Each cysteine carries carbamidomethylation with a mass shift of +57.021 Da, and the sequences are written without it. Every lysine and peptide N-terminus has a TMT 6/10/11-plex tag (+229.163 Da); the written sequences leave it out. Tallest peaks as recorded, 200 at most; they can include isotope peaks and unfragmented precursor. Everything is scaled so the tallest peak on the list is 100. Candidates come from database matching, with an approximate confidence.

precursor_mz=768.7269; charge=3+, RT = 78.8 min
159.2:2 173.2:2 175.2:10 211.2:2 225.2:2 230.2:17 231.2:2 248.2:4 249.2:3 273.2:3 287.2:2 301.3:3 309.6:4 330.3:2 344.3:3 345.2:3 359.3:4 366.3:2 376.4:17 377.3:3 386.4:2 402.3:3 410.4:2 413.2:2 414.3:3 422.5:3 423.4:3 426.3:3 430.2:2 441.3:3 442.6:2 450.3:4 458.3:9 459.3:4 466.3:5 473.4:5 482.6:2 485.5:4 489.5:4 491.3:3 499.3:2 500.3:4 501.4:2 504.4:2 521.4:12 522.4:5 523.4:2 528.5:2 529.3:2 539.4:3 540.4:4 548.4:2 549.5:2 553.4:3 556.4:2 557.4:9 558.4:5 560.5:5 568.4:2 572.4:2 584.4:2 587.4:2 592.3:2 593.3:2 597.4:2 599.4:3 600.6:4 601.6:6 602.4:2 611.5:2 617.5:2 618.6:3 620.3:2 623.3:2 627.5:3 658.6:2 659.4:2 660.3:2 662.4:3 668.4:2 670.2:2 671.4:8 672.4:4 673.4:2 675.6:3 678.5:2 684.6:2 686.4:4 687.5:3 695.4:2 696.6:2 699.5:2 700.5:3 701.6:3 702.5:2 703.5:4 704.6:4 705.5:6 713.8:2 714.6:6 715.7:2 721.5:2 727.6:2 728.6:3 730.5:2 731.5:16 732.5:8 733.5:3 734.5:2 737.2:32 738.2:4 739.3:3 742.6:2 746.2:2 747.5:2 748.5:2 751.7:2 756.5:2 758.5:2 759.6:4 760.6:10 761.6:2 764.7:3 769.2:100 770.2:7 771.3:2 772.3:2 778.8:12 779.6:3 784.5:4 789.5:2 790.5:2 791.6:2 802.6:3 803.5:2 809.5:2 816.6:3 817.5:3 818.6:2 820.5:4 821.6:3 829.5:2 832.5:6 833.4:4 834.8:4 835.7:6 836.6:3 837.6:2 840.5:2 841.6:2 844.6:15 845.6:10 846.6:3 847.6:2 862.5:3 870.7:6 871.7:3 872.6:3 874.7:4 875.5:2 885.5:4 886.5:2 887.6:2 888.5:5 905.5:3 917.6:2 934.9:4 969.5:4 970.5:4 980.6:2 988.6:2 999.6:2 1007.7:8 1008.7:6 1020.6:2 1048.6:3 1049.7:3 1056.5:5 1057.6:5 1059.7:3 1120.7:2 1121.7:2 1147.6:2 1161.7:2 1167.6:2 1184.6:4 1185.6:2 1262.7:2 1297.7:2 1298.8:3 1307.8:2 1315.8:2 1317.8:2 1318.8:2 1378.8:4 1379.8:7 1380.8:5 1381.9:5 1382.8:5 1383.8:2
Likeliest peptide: GYAPLLYLQSHCDVPADR (almost certain, 99%)
Modified residues: only the fixed ones
Formula: C100[13C]4H159N26[15N]O30S
Theoretical neutral mass: 2303.1571 Da
Error: +0.7 ppm
Intensity explained: 26%
Backbone bonds with an ion: 14 of 17
Organism: Homo sapiens
Neutral mass: 2303.159 Da
Order not fixed by the main ion series: P4-L5, P15-D17
Annotated peaks: 175.2 y1; 273.2 y2-NH3; 287.2 b1; 344.3 y3-NH3; 441.3 y4-NH3; 450.3 b2; 458.3 y4; 459.3 y4 isotope; 521.4 b3; 522.4 b3 isotope; 539.4 y5-H2O; 557.4 y5; 558.4 y5 isotope; 672.4 y6; 673.4 y6 isotope; 703.5 a5; 731.5 b5; 732.5 b5 isotope; 737.2 b11^2; 778.8 y13-H2O^2 or y13-NH3^2; 832.5 y7; 844.6 b6; 845.6 b6 isotope; 874.7 b13^2; 969.5 y8; 1007.7 b7; 1008.7 b7 isotope; 1056.5 y9; 1120.7 b8; 1184.6 y10; 1185.6 y10 isotope; 1297.7 y11

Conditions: This sample is of Homo sapiens origin. The digest was prepared with trypsin. The mass spectrometer used was Orbitrap Fusion, with HCD as the fragmentation method. Expect fragment mass errors of up to 0.5 m/z.